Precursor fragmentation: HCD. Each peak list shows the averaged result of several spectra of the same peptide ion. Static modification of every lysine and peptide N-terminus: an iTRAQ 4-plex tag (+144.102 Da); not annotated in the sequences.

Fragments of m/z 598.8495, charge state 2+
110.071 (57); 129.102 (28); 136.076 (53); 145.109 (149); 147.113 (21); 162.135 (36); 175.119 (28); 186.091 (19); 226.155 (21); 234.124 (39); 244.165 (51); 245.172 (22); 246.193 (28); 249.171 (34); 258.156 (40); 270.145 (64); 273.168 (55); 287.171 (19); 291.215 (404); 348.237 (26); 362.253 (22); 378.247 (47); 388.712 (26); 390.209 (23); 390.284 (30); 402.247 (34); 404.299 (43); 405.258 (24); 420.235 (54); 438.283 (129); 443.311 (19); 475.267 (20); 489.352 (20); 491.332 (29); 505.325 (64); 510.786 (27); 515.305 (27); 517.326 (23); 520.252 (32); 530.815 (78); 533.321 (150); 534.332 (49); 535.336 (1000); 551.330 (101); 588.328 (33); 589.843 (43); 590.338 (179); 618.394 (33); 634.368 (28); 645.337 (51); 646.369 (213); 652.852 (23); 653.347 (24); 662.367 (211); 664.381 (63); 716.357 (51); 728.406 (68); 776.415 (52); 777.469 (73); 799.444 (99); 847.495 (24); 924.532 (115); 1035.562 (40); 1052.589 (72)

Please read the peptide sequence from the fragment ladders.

The precursor appears at m/z 598.8495 with charge 2+; its neutral mass is 1195.684 Da.

The y series is read from the C-terminus and starts from water plus a proton (19.018):
y1 291.215: +272.197 = K(+144.10)
y2 438.283: +147.068 = F
y3 535.336: +97.053 = P
y4 664.381: +129.045 = E
y5 777.469: +113.088 = L/I
y6 924.532: +147.063 = F
Beyond the last y ion, up to the whole peptide (MH+): 272.16 = Q with the terminal +144.10

We read the b series from the N-terminus, starting from a proton (1.007):
b1 273.168: +272.161 = Q with the terminal +144.10
b2 420.235: +147.067 = F
b3 533.321: +113.086 = L/I
b4 662.367: +129.046 = E
Delta (MH+ - H2O - last b): 516.31 = residues not identified by this step

QFLEPFK matches; calculated mass 1195.684 Da. Caveat: nothing in these steps tells L from I.

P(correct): 99%
Fragment assignments: y3 (535.336) | y1 (291.215) | y4-H2O (646.369) | b4 (662.367) | prec-NH3^2 (590.338) | b3 (533.321) | intact tag (145.109) | y2 (438.283) | y6 (924.532) | y5 (777.469) | a3 (505.325) | y4 (664.381) | b1 (273.168) | b2 (420.235) | b4-NH3 (645.337) | b3 iso1 (534.332) | prec-H2O^2 (589.843) | a4 (634.368) | b3-H2O (515.305) | y3-H2O (517.326) | a1 (245.172)